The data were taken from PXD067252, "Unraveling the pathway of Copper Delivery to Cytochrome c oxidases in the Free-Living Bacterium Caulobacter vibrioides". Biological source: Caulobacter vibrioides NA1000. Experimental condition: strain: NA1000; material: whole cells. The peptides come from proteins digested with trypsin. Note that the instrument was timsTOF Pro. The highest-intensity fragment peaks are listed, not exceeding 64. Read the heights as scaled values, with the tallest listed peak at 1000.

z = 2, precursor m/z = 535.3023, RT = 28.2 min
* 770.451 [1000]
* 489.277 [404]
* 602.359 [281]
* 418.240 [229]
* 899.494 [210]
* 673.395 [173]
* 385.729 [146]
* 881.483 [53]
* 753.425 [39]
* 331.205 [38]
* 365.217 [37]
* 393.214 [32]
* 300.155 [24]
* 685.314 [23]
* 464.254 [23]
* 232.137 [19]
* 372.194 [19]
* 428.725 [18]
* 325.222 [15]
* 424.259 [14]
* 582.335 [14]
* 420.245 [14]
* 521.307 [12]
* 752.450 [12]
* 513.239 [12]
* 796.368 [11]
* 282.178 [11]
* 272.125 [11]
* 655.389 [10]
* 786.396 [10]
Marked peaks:
770.45 → y8
489.28 → y5
602.36 → y6
418.24 → y4
899.49 → y9
673.40 → y7
385.73 → y8++
881.48 → y9-H2O
753.43 → y8-NH3
331.21 → y3
300.16 → b3
232.14 → y2
282.18 → int(PAL)
655.39 → y7-H2O
Leading candidate: AVEPALASVGR (confidence 99%)
Matched intensity: 91%; Backbone bonds with an ion: 8 of 10; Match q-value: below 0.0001